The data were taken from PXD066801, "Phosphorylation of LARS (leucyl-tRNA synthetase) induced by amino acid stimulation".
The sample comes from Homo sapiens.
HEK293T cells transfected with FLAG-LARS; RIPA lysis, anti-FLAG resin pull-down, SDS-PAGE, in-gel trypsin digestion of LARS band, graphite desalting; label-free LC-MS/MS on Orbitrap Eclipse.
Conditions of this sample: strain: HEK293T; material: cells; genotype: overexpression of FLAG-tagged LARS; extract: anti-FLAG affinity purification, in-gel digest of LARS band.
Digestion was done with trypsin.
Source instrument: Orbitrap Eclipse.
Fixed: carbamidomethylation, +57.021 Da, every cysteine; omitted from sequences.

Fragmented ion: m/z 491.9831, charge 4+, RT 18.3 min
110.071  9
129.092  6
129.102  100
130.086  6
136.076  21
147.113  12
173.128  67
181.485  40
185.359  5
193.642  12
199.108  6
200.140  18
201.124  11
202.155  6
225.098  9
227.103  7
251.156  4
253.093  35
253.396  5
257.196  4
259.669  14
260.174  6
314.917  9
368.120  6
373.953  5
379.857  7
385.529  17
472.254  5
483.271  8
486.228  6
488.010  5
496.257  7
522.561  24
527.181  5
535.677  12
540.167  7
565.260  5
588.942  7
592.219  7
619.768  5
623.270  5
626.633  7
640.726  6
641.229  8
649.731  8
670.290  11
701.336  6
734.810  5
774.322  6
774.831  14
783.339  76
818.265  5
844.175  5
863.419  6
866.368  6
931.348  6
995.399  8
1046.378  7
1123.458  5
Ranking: {"SLAKPETDKEQDSEMEK": "confident"}
PTMs: none
Calculated monoisotopic mass: 1963.9045 Da
Precursor error: -0.6 ppm
Backbone bonds with an ion: 11 of 16
Taxon: Homo sapiens
Observed mass: 1963.903 Da
Order not shown by the fragments: D8-K9, Q11-D12, S13-E16
Matched peaks: y1-H2O 129.10; y1-NH3 130.09; y1 147.11; a2 173.13; b2 201.12; y13³⁺ 522.56; y14³⁺ 565.26; y15³⁺ 588.94; y10²⁺ 619.77; y5 623.27; y16³⁺ 626.63; y11²⁺ 670.29; y12²⁺ 734.81; y13-NH3²⁺ 774.83; y13²⁺ 783.34; y7 866.37; y8 995.40